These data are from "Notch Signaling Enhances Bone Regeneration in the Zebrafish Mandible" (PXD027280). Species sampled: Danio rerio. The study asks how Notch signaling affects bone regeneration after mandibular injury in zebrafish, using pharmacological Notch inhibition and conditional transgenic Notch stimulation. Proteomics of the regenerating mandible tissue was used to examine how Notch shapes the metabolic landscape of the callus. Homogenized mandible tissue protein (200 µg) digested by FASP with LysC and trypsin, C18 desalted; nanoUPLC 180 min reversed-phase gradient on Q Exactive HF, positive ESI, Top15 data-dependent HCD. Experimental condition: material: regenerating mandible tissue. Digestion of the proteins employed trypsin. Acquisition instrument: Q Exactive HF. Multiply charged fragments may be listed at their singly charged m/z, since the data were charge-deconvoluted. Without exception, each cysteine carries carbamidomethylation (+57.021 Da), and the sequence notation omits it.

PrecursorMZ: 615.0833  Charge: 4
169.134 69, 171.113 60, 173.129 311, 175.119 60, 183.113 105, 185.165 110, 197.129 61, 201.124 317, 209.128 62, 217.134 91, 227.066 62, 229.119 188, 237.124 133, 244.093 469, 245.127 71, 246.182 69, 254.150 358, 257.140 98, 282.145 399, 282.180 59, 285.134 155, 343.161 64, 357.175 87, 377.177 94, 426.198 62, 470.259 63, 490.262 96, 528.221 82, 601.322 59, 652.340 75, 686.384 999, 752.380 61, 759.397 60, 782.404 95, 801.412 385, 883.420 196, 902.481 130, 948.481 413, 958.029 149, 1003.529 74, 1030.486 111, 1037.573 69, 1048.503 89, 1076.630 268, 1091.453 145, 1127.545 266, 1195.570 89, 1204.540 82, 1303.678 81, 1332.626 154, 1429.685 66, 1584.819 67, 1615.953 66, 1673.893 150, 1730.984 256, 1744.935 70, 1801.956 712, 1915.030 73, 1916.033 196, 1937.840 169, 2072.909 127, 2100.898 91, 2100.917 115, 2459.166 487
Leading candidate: DQVTVIGAGVTLHEALAAHDQLAK
Assignment confidence: fairly confident
Alternative assignments: none close
Modified residues: none
Molecular formula: C107H177N31O35
Calculated mass: 2456.3023 Da
Matched intensity: 25%
Backbone bonds with an ion: 10 of 23
Order taken from the database: D1-Q2, T4-V5, G9-V10, T11-L12, H13-E14, A15-A17, A18-K24
Ions assigned: {"201.124": "y2-NH3", "227.066": "b2-NH3", "244.093": "b2", "343.161": "b3", "357.175": "int DQL", "426.198": "b4-H2O", "601.322": "y18(3+)", "652.340": "y12(2+)", "759.397": "y14(2+)", "782.404": "y7", "958.029": "y19(2+)", "1037.573": "y10", "1303.678": "y12", "1673.893": "y16", "1744.935": "y17", "1801.956": "y18", "1915.030": "y19"}